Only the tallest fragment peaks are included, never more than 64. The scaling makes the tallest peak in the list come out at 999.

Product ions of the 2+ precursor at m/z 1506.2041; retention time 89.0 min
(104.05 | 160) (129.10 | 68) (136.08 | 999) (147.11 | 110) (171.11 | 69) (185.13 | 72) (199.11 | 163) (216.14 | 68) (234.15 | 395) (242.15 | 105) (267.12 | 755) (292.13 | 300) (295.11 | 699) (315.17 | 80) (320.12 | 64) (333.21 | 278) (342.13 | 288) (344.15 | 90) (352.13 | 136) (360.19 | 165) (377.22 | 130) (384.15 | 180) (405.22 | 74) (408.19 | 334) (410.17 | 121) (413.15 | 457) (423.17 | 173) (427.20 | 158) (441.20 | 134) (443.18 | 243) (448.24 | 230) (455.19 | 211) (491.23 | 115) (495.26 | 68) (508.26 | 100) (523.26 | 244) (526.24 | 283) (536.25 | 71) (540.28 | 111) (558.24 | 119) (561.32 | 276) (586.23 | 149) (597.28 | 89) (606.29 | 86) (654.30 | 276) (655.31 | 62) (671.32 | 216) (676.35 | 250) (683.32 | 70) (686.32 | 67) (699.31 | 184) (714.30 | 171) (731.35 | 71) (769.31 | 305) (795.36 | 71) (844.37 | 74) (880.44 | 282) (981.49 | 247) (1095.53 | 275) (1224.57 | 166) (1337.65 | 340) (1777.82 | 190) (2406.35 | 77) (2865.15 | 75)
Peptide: MYLAGYYPTSSPEDVLENTGFDLDVSK
Reliability: 0.99
PTMs: none
Calculated mass: 3010.3794 Da
Mass error: +4.7 ppm
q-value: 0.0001
From protein: Glutaconate CoA-transferase subunit B (HMPREF9195_01432, A0AA87TER8)
Position in protein: 207-233
Observed mass: 3010.394 Da
Peak identities: 104.05 (imm(M)), 129.10 (y1-H2O), 136.08 (imm(Y)), 147.11 (y1), 171.11 (internal PT-CO), 185.13 (internal LA), 199.11 (internal PT), 216.14 (y2-H2O), 234.15 (y2), 242.15 (internal LAG), 267.12 (a2), 292.13 (internal AGY), 295.11 (b2), 320.12 (internal GFD), 333.21 (y3), 342.13 (internal PED), 344.15 (internal EDV), 384.15 (internal GYY), 408.19 (b3), 441.20 (internal PEDV), 448.24 (y4), 455.19 (internal AGYY), 508.26 (a5), 536.25 (b5), 561.32 (y5), 671.32 (a6), 676.35 (y6), 683.32 (internal PEDVLE), 699.31 (b6), 844.37 (b7-H2O), 880.44 (y8), 981.49 (y9), 1095.53 (y10), 1224.57 (y11), 1337.65 (y12), 1777.82 (y16)

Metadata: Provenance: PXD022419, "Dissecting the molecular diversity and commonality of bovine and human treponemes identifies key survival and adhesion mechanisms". Recorded for this sample: organism: Treponema sp. T19; material: cell pellet. Digestion protease: trypsin. Instrument of acquisition: Q Exactive.